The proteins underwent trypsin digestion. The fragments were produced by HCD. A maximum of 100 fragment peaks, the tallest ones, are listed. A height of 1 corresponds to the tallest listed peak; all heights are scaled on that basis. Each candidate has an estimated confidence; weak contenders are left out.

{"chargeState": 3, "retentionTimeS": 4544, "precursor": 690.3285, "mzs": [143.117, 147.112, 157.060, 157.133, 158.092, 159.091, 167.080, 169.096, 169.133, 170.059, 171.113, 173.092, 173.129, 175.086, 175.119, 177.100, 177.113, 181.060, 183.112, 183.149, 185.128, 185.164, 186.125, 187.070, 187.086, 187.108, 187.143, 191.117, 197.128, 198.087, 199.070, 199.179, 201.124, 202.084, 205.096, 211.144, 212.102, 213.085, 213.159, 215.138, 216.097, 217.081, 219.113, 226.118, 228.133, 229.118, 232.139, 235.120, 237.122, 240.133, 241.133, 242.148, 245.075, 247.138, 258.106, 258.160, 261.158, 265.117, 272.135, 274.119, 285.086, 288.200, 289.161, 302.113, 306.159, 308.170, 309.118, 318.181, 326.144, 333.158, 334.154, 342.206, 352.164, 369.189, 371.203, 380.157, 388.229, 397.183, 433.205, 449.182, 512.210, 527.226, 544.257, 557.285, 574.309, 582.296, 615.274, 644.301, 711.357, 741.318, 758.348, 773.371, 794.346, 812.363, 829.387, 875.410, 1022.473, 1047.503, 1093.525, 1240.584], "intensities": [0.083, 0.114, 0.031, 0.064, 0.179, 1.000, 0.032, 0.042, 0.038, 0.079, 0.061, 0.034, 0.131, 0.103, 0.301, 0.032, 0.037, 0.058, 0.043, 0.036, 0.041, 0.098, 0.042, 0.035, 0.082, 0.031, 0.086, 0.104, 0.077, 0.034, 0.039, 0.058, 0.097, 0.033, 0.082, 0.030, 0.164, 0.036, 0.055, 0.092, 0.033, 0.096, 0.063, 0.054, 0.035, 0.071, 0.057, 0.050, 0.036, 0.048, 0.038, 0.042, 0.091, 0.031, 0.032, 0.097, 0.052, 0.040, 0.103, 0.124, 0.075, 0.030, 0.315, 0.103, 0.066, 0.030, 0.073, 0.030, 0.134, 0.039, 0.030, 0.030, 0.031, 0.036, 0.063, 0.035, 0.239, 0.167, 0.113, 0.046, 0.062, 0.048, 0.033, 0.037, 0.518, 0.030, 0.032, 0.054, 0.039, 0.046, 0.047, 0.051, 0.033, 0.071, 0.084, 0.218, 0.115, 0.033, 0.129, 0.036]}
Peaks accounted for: 175.119 = y(1) +R, 232.139 = y(2) +G, 289.161 = y(3) +G, 388.229 = y(4) +V, 574.309 = y(5) +W, 875.410 = y(7) +WD, 1022.473 = y(8) +F, 1093.525 = y(9) +A, 1240.584 = y(10) +F, 205.096 = b(2) +FG, 318.181 = b(3) +I, 433.205 = b(4) +D, 644.301 = b(6) +PN, 758.348 = b(7) +N, 829.387 = b(8) +A, 1047.503 = b(10) +FA, 158.092 = y(1)-NH3, 272.135 = y(3)-NH3, 371.203 = y(4)-NH3, 557.285 = y(5)-NH3, 187.086 = b(2)-H2O, 741.318 = b(7)-NH3, 812.363 = b(8)-NH3, 177.100 = a(2), 143.117 = internal-GI-CO, 171.113 = internal-GI, 191.117 = internal-AF-CO, 201.124 = internal-ID-CO, 212.102 = internal-PN, 213.085 = internal-DP, 219.113 = internal-AF, 229.118 = internal-ID, 274.119 = internal-WD-CO, 302.113 = internal-WD, 306.159 = internal-FW-CO, 326.144 = internal-PNN, 333.158 = internal-NAF, 334.154 = internal-FW, 397.183 = internal-PNNA, 449.182 = internal-FWD, 159.091 = Imm-W
Proposed sequence: FGIDPNNAFAFWDWVGGR
Conf.: 99%
Modifications: none; Calculated mass: 2067.9591 Da; Precursor error: +2.2 ppm; Matched intensity: 64%; Bonds covered: 14 of 17; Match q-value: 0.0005